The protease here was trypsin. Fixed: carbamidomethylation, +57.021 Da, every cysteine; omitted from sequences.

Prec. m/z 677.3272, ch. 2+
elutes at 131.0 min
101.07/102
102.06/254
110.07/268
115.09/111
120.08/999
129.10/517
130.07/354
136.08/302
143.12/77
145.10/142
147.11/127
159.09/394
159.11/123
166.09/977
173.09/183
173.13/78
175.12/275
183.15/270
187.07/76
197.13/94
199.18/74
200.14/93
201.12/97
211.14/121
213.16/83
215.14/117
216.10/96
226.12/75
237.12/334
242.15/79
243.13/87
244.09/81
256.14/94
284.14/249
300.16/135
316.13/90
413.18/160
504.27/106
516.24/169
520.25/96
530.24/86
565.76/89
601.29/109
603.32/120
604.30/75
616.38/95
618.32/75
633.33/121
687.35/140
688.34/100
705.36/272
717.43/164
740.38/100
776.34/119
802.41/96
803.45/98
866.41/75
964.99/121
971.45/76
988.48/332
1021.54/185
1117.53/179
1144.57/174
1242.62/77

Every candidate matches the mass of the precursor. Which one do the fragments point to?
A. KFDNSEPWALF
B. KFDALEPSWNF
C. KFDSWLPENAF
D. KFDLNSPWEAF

Candidate D: KFDLNSPWEAF. Compare the matched b and y ions: 2 for A, 1 for B, 3 for C and 7 for D.

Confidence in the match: secure
Marked peaks: 120.08 F immonium, 166.09 y1, 159.09 W immonium, 237.12 y2, 988.48 b8, 705.36 b6, 102.06 E immonium, 1117.53 b9, 413.18 internal-PWE, 687.35 b6-H2O, 601.29 b5-NH3, 802.41 b7, 618.32 b5